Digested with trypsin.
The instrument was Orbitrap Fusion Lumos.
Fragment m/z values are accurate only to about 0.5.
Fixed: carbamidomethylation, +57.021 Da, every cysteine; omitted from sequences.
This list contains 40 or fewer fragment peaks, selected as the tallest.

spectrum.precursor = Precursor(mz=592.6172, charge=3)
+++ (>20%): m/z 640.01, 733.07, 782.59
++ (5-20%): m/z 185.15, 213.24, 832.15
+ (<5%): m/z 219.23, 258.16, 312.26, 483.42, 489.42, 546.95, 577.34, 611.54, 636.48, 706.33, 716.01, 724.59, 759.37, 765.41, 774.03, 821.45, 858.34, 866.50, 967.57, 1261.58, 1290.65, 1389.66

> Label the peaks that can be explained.
- 577.34: y4
- 706.33: y5
- 821.45: y6
- 489.42: y7++
- 546.95: y8++
- 640.01: y10++
- 733.07: y11++
- 782.59: y12++
- 832.15: y13++
- 213.24: b2
- 312.26: b3
- 1261.58: y10-NH3
- 724.59: y11-NH3++
- 185.15: a2

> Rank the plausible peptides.
LVVWGEDRDECIER
Assignment confidence: firm

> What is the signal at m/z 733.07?
Ion: y11++. m/z: 733.07. Corresponds to the last 11 residues (WGEDRDECIER), charge 2+.

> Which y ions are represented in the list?
y4, y5, y6, y7, y8, y10, y11, y12 and y13.

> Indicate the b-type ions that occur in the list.
b2 and b3.